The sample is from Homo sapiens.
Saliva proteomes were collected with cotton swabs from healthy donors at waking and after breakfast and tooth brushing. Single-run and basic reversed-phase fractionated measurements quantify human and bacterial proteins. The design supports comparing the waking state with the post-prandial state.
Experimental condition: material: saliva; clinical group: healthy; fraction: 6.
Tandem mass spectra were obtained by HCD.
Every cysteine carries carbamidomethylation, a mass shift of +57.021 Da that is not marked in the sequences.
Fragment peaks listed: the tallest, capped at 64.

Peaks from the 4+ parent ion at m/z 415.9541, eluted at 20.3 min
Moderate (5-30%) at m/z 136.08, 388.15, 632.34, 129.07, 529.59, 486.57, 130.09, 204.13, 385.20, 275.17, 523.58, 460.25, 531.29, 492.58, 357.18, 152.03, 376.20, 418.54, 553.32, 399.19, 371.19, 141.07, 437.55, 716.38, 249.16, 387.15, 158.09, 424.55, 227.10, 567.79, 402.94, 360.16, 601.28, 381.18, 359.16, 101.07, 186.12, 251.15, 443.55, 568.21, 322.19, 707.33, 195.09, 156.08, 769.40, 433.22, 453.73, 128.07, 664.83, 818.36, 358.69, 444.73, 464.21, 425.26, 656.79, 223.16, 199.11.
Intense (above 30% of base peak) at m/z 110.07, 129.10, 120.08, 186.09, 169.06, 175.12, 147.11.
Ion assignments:
147.11,y1
204.13,y2
275.17,y3
460.25,y5
531.29,y6
632.34,y7
769.40,y8
385.20,y8^2+
453.73,y9^2+
567.79,y11^2+
424.55,y12^3+
664.83,y13^2+
443.55,y13^3+
492.58,y14^3+
186.09,b2
601.28,b11^2+
129.10,y1-H2O
130.09,y1-NH3
186.12,y2-H2O
376.20,y8-H2O^2+
444.73,y9-H2O^2+
169.06,b2-NH3
158.09,a2
129.07,int. AG
195.09,int. GH
223.16,int. IH-CO
251.15,int. IH
101.07,immonium Q
110.07,immonium H
120.08,immonium F
Proposed sequence: GQFGHDIHHTAGQAGK
Confidence: high, 99%
Not ruled out: nothing close
Elemental formula: C71H105N25O22; Calculated monoisotopic mass: 1659.7866 Da; From protein: Suprabasin (SBSN, Q6UWP8); Residues the ladder does not order: G1-Q2, D6-I7, G12-Q13